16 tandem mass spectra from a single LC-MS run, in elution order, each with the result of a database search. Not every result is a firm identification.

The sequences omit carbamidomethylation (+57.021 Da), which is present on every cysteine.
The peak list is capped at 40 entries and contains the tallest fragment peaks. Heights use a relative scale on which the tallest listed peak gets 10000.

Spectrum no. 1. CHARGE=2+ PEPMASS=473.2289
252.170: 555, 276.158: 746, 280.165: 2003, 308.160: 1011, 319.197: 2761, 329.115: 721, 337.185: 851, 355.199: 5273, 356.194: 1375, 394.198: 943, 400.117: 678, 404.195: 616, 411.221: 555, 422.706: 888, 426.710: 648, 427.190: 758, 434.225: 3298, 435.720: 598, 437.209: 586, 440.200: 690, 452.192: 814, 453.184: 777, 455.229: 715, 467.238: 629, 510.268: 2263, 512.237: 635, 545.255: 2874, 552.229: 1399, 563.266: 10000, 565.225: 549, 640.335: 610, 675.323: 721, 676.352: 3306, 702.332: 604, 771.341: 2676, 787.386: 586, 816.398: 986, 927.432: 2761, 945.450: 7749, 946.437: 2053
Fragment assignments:
ion	m/z
y(3)	319.197
y(4)	434.225
b(5)	512.237
y(5)-H2O	545.255
y(5)	563.266
y(6)	676.352
parent	945.450
Interpretation: GET[Dehydrated]IEDTAK (0.55) / GE[Dehydrated]TIEDTAK (0.30)

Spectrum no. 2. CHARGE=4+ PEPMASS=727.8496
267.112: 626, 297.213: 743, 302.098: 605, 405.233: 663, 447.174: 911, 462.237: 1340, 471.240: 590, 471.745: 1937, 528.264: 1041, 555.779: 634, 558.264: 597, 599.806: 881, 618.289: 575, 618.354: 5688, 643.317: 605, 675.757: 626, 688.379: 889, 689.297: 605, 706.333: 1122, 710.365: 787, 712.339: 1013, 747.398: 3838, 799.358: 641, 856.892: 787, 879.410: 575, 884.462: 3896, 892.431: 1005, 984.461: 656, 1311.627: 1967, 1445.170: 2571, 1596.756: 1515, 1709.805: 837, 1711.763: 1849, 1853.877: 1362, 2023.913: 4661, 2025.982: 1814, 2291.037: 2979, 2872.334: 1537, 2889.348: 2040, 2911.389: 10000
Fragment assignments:
ion	m/z
internal AN[Deamidated]D	302.098
b(4)	447.174
y(9)-H2O(2+)	462.237
y(9)(2+)	471.240
y(10)(2+)	528.264
y(6)	618.354
y(7)	747.398
y(8)	884.462
b(19)(2+)	984.461
b(15)	1596.756
b(16)	1711.763
b(18)	1853.877
b(22)	2291.037
Interpretation: SMNNVGRPTRPEAAN[Deamidated]DAANGHETLTGAR (0.10) / SMN[Deamidated]NVGRPTRPEAANDAANGHETLTGAR (0.10) / SMNN[Deamidated]VGRPTRPEAANDAANGHETLTGAR (0.10) / another sequence or form (0.70)

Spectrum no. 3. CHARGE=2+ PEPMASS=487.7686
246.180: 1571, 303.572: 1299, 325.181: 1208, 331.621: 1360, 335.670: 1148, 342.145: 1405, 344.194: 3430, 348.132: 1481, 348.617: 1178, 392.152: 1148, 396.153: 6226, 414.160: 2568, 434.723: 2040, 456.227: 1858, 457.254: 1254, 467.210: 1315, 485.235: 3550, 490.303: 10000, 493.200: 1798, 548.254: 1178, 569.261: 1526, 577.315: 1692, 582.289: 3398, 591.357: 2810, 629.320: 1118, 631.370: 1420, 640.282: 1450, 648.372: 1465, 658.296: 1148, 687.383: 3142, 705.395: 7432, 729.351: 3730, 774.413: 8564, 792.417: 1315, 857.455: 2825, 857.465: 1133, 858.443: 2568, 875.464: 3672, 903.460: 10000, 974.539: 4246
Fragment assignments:
ion	m/z
y(2)	246.180
y(7)-H2O(2+)	344.194
b(6)	485.235
y(4)	490.303
b(7)	582.289
y(5)	591.357
y(6)	648.372
y(7)-H2O	687.383
y(7)	705.395
b(8)	729.351
y(8)	774.413
y(9)-H2O	857.455
y(9)-NH3	858.443
y(9)	875.464
Interpretation: VTS[Dehydrated]GGTPFVK (0.65) / VT[Dehydrated]SGGTPFVK (0.25)

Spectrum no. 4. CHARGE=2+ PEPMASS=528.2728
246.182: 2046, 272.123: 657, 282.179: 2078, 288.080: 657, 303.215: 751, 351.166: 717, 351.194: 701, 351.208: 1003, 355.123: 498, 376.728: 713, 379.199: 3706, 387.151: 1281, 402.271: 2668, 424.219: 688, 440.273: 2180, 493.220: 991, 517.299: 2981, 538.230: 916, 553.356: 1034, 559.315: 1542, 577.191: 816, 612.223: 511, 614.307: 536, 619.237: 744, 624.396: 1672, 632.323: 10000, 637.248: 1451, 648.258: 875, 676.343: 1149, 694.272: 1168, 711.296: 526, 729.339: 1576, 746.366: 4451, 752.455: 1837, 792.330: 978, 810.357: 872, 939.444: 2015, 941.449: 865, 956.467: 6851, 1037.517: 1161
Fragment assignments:
ion	m/z
y(2)	246.182
internal DGV	272.123
a(3)	282.179
internal DDG	288.080
internal DDGV	387.151
y(4)	402.271
b(4)	424.219
y(5)	517.299
y(6)-H2O	614.307
y(6)	632.323
b(6)-NH3	637.248
b(7)-NH3	694.272
b(7)	711.296
y(7)-NH3	729.339
y(7)	746.366
b(8)	810.357
y(9)-NH3	939.444
y(9)	956.467
Interpretation: VD[Dehydrated]INDDGVVK (0.90)
Monoisotopic mass: 1054.5295 Da
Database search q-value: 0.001
Residues whose order the peaks leave open: D2-I3, V9-K10

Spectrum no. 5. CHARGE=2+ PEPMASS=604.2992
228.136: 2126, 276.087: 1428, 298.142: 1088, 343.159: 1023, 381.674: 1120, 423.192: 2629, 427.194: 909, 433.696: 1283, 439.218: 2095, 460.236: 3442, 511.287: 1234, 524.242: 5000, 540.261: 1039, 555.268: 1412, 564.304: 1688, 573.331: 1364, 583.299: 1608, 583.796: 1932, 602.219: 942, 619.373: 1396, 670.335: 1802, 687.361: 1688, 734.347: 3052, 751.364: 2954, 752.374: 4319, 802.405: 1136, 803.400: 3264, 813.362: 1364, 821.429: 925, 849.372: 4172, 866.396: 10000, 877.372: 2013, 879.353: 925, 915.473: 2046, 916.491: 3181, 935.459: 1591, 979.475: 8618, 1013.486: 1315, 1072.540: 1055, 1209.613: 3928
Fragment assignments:
ion	m/z
b(2)	228.136
internal LDN	343.159
y(3)	423.192
y(7)(2+)	433.696
b(4)-NH3	439.218
y(4)	524.242
y(6)-NH3	734.347
y(6)	751.364
y(6)+i	752.374
y(7)-NH3	849.372
y(7)	866.396
y(8)	979.475
Interpretation: QVLDNLTM[Oxidation]EK as its M+1 isotope (0.45) / Q[Deamidated]VLDNLTM[Oxidation]EK (0.40)

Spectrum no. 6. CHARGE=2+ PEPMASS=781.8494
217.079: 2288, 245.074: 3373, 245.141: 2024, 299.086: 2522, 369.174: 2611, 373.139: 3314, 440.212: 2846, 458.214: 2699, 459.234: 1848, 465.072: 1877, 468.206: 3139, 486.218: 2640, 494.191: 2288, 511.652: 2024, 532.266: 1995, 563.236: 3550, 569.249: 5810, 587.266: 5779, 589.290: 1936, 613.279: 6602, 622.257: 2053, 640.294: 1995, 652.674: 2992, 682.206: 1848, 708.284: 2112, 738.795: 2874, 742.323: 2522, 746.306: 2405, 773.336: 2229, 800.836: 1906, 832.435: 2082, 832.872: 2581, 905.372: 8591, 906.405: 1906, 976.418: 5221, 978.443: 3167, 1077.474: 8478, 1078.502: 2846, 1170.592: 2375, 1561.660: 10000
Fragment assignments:
ion	m/z
internal DE-CO	217.079
internal DE	245.074
b(4)	373.139
b(5)-H2O	468.206
b(5)	486.218
b(6)-H2O	569.249
b(6)	587.266
y(5)	613.279
b(7)-H2O	640.294
y(6)	742.323
parent-NH3(2+)	773.336
y(7)	905.372
y(8)	976.418
y(9)	1077.474
Interpretation: AGDELTAYQ[Deamidated]TSYDK (0.90)
Monoisotopic mass: 1561.6784 Da
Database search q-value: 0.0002
Residues whose order the peaks leave open: A1-E4, T10-K14

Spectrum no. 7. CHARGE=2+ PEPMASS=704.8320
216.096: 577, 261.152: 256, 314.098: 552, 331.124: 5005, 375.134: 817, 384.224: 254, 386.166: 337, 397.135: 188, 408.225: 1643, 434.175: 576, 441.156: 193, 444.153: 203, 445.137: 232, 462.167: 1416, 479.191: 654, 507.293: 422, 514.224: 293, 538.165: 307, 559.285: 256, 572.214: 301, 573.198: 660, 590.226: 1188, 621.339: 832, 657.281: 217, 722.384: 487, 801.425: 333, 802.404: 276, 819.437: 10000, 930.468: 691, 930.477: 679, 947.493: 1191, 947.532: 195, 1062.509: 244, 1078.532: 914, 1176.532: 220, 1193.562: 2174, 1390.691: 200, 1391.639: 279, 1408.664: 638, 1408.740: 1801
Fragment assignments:
ion	m/z
b(2)	216.096
y(3)	261.152
b(3)-NH3	314.098
b(3)	331.124
internal QDM	375.134
y(4)	408.225
b(4)-H2O	444.153
b(4)-NH3	445.137
b(4)	462.167
y(5)	507.293
internal PTNVF	559.285
b(5)-H2O	572.214
b(5)-NH3	573.198
b(5)	590.226
y(6)	621.339
y(7)	722.384
y(8)-H2O	801.425
y(8)-NH3	802.404
y(8)	819.437
y(9)-NH3	930.468
y(9)	947.493
y(10)	1078.532
y(11)-NH3	1176.532
y(11)	1193.562
Interpretation: SQDMQPTNVFGGK (0.99)
Monoisotopic mass: 1407.6453 Da
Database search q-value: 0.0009
Residues whose order the peaks leave open: S1-Q2, G11-K13

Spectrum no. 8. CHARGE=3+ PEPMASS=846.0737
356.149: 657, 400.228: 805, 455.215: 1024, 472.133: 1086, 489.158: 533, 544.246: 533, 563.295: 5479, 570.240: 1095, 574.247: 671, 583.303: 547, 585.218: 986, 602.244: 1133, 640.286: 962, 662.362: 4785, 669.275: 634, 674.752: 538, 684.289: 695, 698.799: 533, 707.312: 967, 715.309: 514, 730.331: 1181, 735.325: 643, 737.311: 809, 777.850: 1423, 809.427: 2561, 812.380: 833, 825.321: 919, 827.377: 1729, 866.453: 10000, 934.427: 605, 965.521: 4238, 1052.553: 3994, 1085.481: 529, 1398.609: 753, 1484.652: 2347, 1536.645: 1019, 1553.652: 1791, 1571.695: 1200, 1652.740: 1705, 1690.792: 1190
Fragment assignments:
ion	m/z
y(3)	400.228
internal PEEV	455.215
b(5)-NH3	472.133
b(5)	489.158
y(4)	563.295
internal PEEVD	570.240
a(6)	574.247
b(6)-NH3	585.218
b(6)	602.244
y(5)	662.362
internal PEEVDN	684.289
b(13)-NH3(2+)	698.799
b(13)(2+)	707.312
b(7)	730.331
y(6)	809.427
b(8)	827.377
y(7)	866.453
y(8)	965.521
y(9)	1052.553
b(10)	1085.481
b(14)	1484.652
b(15)-H2O	1553.652
b(15)	1571.695
b(16)-H2O	1652.740
Interpretation: SGN[Deamidated]DNLKPEEVDNASVGFVYQPR (0.75) / SGNDN[Deamidated]LKPEEVDNASVGFVYQPR (0.20)

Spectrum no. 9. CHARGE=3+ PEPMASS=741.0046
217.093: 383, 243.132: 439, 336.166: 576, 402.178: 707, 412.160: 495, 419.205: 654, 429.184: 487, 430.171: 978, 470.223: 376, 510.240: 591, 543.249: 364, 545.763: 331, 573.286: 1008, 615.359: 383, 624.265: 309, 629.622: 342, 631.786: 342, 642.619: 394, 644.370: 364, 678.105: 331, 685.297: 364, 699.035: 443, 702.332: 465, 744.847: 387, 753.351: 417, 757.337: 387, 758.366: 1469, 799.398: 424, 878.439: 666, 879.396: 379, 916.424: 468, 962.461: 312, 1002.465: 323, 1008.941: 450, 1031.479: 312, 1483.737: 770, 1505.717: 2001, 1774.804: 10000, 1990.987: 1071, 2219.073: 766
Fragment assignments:
ion	m/z
b(5)-H2O	429.184
b(5)-NH3	430.171
y(10)(2+)	510.240
y(11)(2+)	545.763
y(5)	573.286
y(15)-NH3(2+)	744.847
y(15)(2+)	753.351
y(7)	758.366
y(18)-NH3(2+)	879.396
y(9)	962.461
y(10)-NH3	1002.465
y(21)(2+)	1008.941
y(15)	1505.717
y(18)	1774.804
Interpretation: GFGGQPGN[Deamidated]GPFNAGGFGQGGFHR (0.85) / another sequence or form (0.15)
Monoisotopic mass: 2219.9885 Da
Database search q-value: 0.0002
Residues whose order the peaks leave open: G1-F2, G3-Q5, P6-N8, G9-N12, G15-F16, G17-Q18, G19-R23

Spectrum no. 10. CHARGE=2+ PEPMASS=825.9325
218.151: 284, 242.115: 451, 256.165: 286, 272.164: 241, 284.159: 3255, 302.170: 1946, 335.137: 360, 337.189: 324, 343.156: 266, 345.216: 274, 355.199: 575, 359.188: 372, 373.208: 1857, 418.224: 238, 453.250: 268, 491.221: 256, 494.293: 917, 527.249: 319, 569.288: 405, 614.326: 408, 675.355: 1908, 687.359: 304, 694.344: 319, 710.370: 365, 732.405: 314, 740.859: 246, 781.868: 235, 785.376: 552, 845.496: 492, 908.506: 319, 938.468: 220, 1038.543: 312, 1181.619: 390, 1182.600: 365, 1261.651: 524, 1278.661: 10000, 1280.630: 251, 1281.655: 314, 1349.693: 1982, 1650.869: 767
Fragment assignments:
ion	m/z
y(2)	218.151
internal PGS	242.115
b(3)-H2O	284.159
b(3)	302.170
a(4)	345.216
b(4)-H2O	355.199
b(4)	373.208
y(4)	494.293
b(7)	614.326
y(13)(2+)	675.355
y(6)	710.370
y(8)	908.506
y(11)	1181.619
y(12)-NH3	1261.651
y(12)	1278.661
y(13)	1349.693
parent	1650.869
Interpretation: TSLAPGSQ[Deamidated]VVTDYLAK (0.95)
Monoisotopic mass: 1649.8512 Da
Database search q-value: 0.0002
Residues whose order the peaks leave open: T1-L3, G6-S7, T11-D12, Y13-L14, A15-K16

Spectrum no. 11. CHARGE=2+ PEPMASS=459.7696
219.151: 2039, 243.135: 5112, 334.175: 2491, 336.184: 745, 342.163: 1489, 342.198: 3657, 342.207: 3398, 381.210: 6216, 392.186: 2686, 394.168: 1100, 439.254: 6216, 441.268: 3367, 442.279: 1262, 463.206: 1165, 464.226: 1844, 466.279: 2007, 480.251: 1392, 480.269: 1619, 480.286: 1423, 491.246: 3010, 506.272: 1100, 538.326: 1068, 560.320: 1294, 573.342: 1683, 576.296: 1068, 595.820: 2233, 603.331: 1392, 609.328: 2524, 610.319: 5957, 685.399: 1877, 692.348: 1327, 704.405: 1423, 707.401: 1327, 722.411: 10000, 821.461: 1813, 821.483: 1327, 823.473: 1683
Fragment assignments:
ion	m/z
internal VYA	334.175
internal VIE	342.207
y(3)	381.210
internal EVY	392.186
b(4)	439.254
y(4)	480.286
b(5)	538.326
y(5)	609.328
y(6)-H2O	704.405
y(6)	722.411
y(7)	821.483
Interpretation: PVIEVYAK (0.99)
Monoisotopic mass: 917.5222 Da
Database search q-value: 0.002
Residues whose order the peaks leave open: Y6-K8

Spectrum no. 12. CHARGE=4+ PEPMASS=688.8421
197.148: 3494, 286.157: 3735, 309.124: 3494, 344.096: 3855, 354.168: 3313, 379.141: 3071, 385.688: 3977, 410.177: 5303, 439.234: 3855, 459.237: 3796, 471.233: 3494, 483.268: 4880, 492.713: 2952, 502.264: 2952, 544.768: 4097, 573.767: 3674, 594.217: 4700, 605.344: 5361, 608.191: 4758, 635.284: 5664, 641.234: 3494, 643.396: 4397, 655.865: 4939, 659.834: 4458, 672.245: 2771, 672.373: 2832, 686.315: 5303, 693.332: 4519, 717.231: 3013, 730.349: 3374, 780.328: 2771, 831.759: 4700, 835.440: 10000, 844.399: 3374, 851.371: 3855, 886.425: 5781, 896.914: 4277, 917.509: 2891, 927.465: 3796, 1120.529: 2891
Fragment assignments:
ion	m/z
y(10)(2+)	605.344
y(5)	643.396
y(11)(2+)	655.865
y(22)(4+)	659.834
b(6)-NH3	780.328
y(14)(2+)	835.440
b(7)-NH3	851.371
Interpretation: DFDKQYADVMIDTHQSTLNLLQR as its M+1 isotope (0.60) / another sequence or form (0.40)

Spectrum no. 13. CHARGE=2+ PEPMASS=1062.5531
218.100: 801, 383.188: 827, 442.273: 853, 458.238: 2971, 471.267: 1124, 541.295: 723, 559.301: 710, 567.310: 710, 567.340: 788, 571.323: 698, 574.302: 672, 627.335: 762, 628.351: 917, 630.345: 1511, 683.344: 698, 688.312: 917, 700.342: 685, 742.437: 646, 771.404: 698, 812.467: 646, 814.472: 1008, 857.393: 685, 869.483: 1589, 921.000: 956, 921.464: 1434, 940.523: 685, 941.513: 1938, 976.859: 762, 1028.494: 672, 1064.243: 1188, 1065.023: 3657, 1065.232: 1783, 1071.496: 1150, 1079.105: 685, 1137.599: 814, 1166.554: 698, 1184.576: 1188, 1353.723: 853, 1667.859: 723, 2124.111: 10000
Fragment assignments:
ion	m/z
y(4)	458.238
y(5)	571.323
y(6)	628.351
b(7)	700.342
y(8)	812.467
y(9)	869.483
y(10)	940.523
b(12)	1071.496
b(13)-H2O	1166.554
b(13)	1184.576
y(15)	1353.723
parent	2124.111
Interpretation: LVADATEAN[Deamidated]GGAIAGALGLPADR (0.80) / another sequence or form (0.20)

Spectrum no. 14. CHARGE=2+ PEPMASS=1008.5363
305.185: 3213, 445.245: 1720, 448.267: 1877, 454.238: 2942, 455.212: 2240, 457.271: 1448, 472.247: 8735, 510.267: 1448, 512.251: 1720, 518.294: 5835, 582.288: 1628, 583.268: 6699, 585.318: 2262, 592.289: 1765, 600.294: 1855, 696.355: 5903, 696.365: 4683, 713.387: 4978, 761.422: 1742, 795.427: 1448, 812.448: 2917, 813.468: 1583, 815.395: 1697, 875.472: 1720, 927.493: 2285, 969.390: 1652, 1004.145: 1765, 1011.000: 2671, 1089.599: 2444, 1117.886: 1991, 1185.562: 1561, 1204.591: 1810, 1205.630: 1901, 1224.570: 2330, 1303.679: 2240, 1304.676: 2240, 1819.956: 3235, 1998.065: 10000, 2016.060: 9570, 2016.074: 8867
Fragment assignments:
ion	m/z
y(3)	305.185
b(4)-H2O	454.238
b(4)-NH3	455.212
b(4)	472.247
y(6)	518.294
b(5)-H2O	582.288
b(5)-NH3	583.268
b(5)	600.294
b(6)-NH3	696.355
b(6)	713.387
y(9)	761.422
b(7)-NH3	795.427
b(7)	812.448
y(10)	875.472
b(8)	927.493
y(12)	1089.599
y(14)	1303.679
y(14)+i	1304.676
parent	2016.074
Interpretation: QTQ[Deamidated]LQIVDTLNTAAAAAGTK (0.85) / another sequence or form (0.15)
Monoisotopic mass: 2015.0535 Da
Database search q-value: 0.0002
Residues whose order the peaks leave open: Q1-L4, T9-L10, T12-A14, G18-K20

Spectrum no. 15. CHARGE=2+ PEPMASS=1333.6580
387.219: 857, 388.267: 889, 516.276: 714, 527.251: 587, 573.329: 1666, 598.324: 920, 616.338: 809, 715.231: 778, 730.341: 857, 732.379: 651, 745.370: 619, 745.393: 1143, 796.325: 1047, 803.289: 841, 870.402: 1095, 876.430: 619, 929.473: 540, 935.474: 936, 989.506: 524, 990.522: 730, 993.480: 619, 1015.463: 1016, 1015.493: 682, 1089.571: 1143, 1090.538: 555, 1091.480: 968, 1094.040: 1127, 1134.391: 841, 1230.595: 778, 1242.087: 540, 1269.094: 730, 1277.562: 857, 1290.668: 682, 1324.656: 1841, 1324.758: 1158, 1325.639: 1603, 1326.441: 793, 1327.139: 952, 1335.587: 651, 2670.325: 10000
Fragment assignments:
ion	m/z
b(5)	516.276
y(5)	573.329
y(7)	745.393
y(8)	876.430
y(9)	989.506
y(10)	1090.538
b(14)	1277.562
y(12)	1290.668
parent-H2O(2+)	1324.656
Interpretation: LAETTVDGTSGGGMVTVTLMGN[Deamidated]GELVR (0.90)
Monoisotopic mass: 2665.2939 Da
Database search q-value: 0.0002
Residues whose order the peaks leave open: L1-T5, V6-M14, T16-V17, G21-N22, G23-R27

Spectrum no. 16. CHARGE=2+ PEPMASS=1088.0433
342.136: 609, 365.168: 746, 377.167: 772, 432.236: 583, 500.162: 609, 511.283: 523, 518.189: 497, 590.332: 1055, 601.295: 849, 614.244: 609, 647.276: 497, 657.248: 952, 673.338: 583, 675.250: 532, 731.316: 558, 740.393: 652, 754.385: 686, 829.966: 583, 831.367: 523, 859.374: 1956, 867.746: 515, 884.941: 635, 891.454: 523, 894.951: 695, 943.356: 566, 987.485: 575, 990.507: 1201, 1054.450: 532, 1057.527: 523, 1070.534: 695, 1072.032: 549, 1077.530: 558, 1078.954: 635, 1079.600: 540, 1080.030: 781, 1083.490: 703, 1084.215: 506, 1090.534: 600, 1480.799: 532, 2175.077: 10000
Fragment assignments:
ion	m/z
b(5)-NH3	500.162
y(5)	590.332
b(7)-H2O	657.248
b(7)	675.250
b(9)	859.374
y(11)	990.507
parent	2175.077
Interpretation: NDQ[Deamidated]GTGTAIGAVVGAGAGSLIGCK (0.40) / N[Deamidated]DQGTGTAIGAVVGAGAGSLIGCK (0.15) / another sequence or form (0.45)

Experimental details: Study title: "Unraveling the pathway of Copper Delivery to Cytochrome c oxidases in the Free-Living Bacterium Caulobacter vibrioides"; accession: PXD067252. Biological source: Caulobacter vibrioides NA1000. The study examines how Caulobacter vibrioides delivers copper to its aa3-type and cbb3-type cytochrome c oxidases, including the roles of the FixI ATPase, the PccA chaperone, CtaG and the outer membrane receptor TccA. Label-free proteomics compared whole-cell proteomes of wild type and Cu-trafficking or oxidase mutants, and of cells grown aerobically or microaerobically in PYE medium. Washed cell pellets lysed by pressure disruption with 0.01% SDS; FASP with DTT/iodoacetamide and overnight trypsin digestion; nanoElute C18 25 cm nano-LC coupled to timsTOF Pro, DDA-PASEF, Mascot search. Sample conditions: strain: NA1000; material: whole cells. For digestion, trypsin was used. Instrument of acquisition: timsTOF Pro.